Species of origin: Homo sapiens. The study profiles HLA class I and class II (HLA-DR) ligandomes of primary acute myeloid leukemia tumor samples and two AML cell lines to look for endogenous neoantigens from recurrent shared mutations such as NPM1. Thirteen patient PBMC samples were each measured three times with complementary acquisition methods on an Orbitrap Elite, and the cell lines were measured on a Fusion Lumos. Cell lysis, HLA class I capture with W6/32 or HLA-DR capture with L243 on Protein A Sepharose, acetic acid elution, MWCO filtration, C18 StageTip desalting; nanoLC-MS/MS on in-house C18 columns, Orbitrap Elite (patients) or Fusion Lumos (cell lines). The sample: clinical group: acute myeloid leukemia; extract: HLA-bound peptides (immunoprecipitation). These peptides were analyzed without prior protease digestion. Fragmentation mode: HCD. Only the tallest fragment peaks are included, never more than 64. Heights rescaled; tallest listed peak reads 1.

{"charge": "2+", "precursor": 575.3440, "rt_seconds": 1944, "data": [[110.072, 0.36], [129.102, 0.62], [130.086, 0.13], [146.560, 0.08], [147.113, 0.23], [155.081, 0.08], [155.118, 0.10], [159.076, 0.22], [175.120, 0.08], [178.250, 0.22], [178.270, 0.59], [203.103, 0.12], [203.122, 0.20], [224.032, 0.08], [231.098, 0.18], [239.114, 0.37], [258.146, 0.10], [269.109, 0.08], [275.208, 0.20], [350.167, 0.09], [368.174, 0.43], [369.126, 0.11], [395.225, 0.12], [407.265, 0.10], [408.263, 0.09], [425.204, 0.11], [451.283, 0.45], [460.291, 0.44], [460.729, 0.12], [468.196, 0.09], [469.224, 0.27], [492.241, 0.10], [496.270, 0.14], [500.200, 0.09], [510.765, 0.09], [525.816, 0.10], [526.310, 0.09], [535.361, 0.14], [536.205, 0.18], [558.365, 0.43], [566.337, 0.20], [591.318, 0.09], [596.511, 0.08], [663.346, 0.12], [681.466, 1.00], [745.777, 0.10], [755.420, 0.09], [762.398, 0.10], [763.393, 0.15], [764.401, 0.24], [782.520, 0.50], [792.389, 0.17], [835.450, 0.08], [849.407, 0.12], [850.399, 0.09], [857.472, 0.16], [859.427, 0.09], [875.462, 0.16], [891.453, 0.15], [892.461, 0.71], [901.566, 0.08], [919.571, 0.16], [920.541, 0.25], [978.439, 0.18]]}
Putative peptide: VMHTPPVLKK (99%)
Calculated mass: 1148.6740 Da; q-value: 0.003; Protein: Proliferation marker protein Ki-67 (MKI67, P46013); Protein's organism: Homo sapiens; Measured neutral mass: 1148.673 Da
Assignments: immonium H (110.072); y1-H2O (129.102); y1-NH3 (130.086); y1 (147.113); a2 (203.122); y2 (275.208); b3-H2O (350.167); b3 (368.174); int(PPVL) (407.265); y8-H2O^2 (451.283); y8^2 (460.291); b4 (469.224); y9^2 (525.816); int(PPVLK) (535.361); parent-H2O^2 (566.337); y6 (681.466); b7 (762.398); y7 (782.520); b8-H2O (857.472); y8-H2O (901.566); y8 (919.571)
Likely interfering peptide: SAVGATAVETSR/2 at m/z 574.80, with b2 (159.076); y1 (175.120); b3 (258.146); y4 (492.241); y7 (763.393); y9 (891.453)